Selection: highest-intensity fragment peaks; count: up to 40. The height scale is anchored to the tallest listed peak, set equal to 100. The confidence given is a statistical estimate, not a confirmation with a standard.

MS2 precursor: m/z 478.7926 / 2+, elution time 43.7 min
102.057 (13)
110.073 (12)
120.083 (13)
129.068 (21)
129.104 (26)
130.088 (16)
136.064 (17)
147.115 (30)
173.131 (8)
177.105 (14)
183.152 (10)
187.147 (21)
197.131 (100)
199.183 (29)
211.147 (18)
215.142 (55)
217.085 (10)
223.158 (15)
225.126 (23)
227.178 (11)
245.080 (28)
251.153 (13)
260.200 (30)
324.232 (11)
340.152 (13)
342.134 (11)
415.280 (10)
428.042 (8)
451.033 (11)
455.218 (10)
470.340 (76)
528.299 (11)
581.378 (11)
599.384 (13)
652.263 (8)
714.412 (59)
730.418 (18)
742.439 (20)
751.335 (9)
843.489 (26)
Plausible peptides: {"ITTLHMLK": "confident"}
Modified residues: none; Chemical formula: C43H77N11O11S; Monoisotopic mass: 955.5525 Da; Precursor mass error: +19.0 ppm; Backbone bonds with an ion: 5 of 7; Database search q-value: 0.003; Neutral mass: 955.571 Da; Cleavage: one end was not made by the enzyme; Order taken from the database: T3-L4, H5-M6
What each peak is:
102.057 (13) [?]
110.073 (12) [imm. H]
120.083 (13) [?]
129.068 (21) [?]
129.104 (26) [y1-H2O]
130.088 (16) [y1-NH3]
136.064 (17) [?]
147.115 (30) [y1]
173.131 (8) [?]
177.105 (14) [?]
183.152 (10) [?]
187.147 (21) [a2]
197.131 (100) [b2-H2O]
199.183 (29) [?]
211.147 (18) [?]
215.142 (55) [b2]
217.085 (10) [?]
223.158 (15) [?]
225.126 (23) [?]
227.178 (11) [?]
245.080 (28) [?]
251.153 (13) [?]
260.200 (30) [y2]
324.232 (11) [?]
340.152 (13) [?]
342.134 (11) [?]
415.280 (10) [?]
428.042 (8) [?]
451.033 (11) [?]
455.218 (10) [?]
470.340 (76) [?]
528.299 (11) [y4]
581.378 (11) [?]
599.384 (13) [?]
652.263 (8) [?]
714.412 (59) [?]
730.418 (18) [?]
742.439 (20) [y6]
751.335 (9) [?]
843.489 (26) [y7]

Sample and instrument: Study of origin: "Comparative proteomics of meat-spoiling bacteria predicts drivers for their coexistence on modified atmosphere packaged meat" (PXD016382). Enzyme used for proteolysis: trypsin. Instrument: Q Exactive HF-X (fragmentation by HCD).